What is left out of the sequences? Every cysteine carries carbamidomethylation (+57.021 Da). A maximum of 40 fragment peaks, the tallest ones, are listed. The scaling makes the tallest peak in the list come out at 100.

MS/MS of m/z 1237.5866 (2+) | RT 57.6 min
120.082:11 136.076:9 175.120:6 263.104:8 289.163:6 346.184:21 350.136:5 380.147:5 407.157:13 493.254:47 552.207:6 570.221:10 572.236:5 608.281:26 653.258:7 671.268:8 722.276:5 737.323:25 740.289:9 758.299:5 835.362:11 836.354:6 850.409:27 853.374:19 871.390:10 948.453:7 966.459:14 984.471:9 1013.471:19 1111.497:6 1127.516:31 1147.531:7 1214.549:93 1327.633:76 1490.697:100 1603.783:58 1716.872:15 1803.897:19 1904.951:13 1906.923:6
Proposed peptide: GSFDYTSLLYLSNYLEDFGGGR [0.99]
Formula: C113H160N26O37; Calculated monoisotopic mass: 2473.1438 Da; Neutral mass: 2473.159 Da; Residues the ladder does not order: G1-D4
Explained peaks:
120.08,immonium F
136.08,immonium Y
175.12,y1
263.10,internal-FD
289.16,y3
346.18,y4
350.14,internal-SFD
380.15,internal-DYT
407.16,b4
493.25,y5
552.21,b5-18
570.22,b5
608.28,y6
653.26,b6-18
671.27,b6
737.32,y7
740.29,b7-18
758.30,b7
850.41,y8
853.37,b8-18
871.39,b8
966.46,b9-18
984.47,b9
1013.47,y9
1127.52,y10
1147.53,b10
1214.55,y11
1327.63,y12
1490.70,y13
1603.78,y14
1716.87,y15
1803.90,y16
1904.95,y17

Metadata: Sample from Homo sapiens. Which fragmentation method? HCD.